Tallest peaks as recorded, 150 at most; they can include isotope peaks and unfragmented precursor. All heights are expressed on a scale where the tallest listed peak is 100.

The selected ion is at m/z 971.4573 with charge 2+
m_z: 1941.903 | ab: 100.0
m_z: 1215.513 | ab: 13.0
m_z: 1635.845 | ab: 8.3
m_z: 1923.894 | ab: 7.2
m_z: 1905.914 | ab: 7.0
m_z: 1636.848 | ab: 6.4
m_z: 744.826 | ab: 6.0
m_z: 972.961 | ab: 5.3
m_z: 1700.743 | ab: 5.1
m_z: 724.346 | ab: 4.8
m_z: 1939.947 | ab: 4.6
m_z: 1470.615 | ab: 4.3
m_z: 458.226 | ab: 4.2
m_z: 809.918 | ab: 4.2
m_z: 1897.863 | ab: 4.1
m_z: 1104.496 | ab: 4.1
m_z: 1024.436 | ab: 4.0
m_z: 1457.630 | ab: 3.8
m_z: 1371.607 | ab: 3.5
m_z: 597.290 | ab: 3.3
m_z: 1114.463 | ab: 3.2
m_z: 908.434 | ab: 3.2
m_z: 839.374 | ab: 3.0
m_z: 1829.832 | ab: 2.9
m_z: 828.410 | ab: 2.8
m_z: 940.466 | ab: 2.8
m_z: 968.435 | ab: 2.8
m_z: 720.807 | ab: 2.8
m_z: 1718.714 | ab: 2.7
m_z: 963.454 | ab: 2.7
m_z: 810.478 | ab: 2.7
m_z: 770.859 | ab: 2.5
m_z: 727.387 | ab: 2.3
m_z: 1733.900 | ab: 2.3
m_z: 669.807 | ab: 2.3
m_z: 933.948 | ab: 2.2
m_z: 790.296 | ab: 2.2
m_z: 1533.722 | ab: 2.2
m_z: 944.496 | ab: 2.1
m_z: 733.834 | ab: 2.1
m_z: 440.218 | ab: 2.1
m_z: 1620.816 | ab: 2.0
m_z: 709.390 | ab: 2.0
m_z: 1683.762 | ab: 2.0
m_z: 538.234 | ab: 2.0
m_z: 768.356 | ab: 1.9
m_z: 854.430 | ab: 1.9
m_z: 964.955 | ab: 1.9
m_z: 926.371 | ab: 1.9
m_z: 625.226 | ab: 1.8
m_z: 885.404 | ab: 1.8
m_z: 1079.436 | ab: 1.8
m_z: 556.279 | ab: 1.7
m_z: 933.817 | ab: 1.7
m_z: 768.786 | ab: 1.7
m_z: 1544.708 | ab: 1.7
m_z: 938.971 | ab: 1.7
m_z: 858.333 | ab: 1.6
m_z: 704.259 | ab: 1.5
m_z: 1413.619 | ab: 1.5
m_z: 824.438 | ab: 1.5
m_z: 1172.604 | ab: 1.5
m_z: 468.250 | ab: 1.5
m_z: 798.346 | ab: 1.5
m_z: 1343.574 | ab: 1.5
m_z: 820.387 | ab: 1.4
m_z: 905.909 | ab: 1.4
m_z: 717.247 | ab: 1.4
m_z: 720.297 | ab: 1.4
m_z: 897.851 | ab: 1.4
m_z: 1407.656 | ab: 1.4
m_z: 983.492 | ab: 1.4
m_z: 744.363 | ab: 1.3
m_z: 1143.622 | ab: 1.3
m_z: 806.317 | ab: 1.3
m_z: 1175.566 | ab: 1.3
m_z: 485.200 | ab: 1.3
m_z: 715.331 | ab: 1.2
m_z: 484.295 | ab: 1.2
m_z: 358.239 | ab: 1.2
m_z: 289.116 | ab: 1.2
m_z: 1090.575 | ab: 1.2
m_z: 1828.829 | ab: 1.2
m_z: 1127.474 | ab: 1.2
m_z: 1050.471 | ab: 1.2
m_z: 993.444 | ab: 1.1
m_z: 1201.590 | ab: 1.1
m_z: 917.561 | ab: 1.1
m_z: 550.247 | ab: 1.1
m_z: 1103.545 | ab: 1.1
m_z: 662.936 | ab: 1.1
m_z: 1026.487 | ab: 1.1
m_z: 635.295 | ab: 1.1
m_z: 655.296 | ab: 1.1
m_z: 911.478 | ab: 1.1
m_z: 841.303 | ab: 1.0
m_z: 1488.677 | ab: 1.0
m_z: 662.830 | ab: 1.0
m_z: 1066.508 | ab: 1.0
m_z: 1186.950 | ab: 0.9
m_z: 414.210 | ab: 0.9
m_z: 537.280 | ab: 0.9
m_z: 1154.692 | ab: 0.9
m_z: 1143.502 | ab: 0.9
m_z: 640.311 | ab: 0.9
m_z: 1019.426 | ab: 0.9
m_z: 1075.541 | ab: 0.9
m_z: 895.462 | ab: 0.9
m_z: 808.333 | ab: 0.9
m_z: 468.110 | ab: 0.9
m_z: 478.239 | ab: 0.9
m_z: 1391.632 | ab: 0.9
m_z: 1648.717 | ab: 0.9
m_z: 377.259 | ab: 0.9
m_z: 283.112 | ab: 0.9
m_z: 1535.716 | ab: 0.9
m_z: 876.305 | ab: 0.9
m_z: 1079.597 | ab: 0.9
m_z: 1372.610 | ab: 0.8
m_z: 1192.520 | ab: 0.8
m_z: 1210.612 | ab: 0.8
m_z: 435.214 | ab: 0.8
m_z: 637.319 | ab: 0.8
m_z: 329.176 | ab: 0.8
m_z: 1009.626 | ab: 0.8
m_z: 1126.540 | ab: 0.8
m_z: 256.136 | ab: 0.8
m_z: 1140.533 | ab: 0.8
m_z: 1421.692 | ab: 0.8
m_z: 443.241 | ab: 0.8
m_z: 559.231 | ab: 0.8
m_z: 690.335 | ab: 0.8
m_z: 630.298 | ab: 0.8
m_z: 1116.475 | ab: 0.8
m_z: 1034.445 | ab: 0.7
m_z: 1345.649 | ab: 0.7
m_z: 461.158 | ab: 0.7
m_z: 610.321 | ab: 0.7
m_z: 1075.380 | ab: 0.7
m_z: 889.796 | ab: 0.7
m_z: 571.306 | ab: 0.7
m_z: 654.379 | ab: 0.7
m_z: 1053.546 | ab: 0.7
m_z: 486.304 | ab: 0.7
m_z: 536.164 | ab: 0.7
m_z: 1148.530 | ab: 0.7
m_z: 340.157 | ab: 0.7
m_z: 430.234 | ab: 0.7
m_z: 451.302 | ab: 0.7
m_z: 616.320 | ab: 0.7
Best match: LQSELK[+27.9949]TM[+15.9949]QDSVEDFK
Estimated confidence: 0.90
Mods: formylation on K6 and oxidation on M8 | Precursor mass error: -1.9 ppm | Intensity explained: 42% | Backbone bonds with an ion: 12 of 15 | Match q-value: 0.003 | Organism: Homo sapiens | Neutral mass: 1940.900 Da
Matched peaks: 329.18 -> b3, 440.22 -> b4-H2O, 458.23 -> b4, 571.31 -> b5, 637.32 -> y5, 709.39 -> b6-H2O, 724.35 -> y6, 727.39 -> b6, 733.83 -> y12-H2O 2+, 839.37 -> y7, 905.91 -> y15-H2O 2+, 911.48 -> b8-CH4SO, 1050.47 -> y9-CH4SO, 1075.54 -> a9, 1103.55 -> b9, 1114.46 -> y9, 1215.51 -> y10, 1371.61 -> y11, 1372.61 -> y11 M+1, 1533.72 -> b13, 1648.72 -> b14, 1683.76 -> y14-NH3, 1700.74 -> y14, 1828.83 -> y15, 1941.90 -> parent

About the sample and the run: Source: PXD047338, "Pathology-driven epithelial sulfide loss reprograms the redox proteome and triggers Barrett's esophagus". The specimen is from Homo sapiens. Recorded for this sample: material: esophageal biopsy. Digestion protease: trypsin. Instrument for these spectra: timsTOF Pro 2.